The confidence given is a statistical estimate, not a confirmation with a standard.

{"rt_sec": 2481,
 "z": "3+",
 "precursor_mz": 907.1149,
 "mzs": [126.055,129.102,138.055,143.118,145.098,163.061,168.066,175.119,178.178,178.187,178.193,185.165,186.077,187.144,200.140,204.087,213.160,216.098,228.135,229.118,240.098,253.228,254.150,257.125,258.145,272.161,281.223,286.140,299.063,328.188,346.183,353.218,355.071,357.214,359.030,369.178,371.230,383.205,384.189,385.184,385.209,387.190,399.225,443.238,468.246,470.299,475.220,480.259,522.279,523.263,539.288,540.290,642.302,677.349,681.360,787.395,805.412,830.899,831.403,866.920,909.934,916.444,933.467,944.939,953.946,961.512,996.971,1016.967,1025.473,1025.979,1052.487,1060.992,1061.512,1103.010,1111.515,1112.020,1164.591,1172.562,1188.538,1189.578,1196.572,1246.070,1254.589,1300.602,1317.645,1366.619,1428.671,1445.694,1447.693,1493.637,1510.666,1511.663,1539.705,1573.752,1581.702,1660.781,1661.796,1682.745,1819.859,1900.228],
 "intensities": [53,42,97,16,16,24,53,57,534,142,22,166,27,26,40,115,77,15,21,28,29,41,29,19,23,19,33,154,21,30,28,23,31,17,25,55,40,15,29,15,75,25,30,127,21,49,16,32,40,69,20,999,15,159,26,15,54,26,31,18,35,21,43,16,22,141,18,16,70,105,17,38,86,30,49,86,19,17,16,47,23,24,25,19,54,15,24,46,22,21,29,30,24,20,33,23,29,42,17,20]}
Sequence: VLDGLTAGSSSASQQQQQQQHPPGNR
Confidence: 0.99
Other candidates: none found
Mods: none
Formula: C110H179N39O42
Calculated mass: 2718.3070 Da
Precursor error: +5.8 ppm
Share of listed intensity explained: 58%
Bond coverage: 21 of 25
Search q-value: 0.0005
Observed mass: 2718.323 Da
Annotation: y1 at 175.119, a2 at 185.165, b2 at 213.160, int(SQ) at 216.098, int(LD) at 229.118, int(GLT-H2O) at 254.150, int(QQ) at 257.125, int(GLT) at 272.161, int(LDG) at 286.140, b3 at 328.188, y3 at 346.183, a4 at 357.214, int(QQQ) at 385.184, b4 at 385.209, int(DGLT) at 387.190, int(LDGL) at 399.225, y4 at 443.238, y5-NH3 at 523.263, y5 at 540.290, y6 at 677.349, y13^2+ at 787.395, y7 at 805.412, y14^2+ at 830.899, y14^2+ isotope at 831.403, y16^2+ at 909.934, y8-NH3 at 916.444, y8 at 933.467, y17-NH3^2+ at 944.939, y18^2+ at 996.971, y19-NH3^2+ at 1016.967, y19^2+ at 1025.473, y19^2+ isotope at 1025.979, y20-NH3^2+ at 1052.487, y20^2+ at 1060.992, y9 at 1061.512, y21-NH3^2+ at 1103.010, y21^2+ at 1111.515, y21^2+ isotope at 1112.020, y10-NH3 at 1172.562, y10 at 1189.578, y23^2+ at 1196.572, y11-NH3 at 1300.602, y11 at 1317.645, y12-NH3 at 1428.671, y12 at 1445.694, y13 at 1573.752, y14 at 1660.781, y14 isotope at 1661.796

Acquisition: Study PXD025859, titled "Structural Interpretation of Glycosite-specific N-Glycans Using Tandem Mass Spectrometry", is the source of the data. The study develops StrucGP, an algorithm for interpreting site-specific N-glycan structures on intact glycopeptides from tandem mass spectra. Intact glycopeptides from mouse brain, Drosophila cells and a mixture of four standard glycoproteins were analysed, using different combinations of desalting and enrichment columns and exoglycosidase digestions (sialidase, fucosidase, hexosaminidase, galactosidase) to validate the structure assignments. The sample: organism: Mus musculus; material: brain; treatment: fucosidase. Peptides were produced with trypsin as the protease. Note that the data were acquired on Orbitrap Fusion Lumos with HCD fragmentation.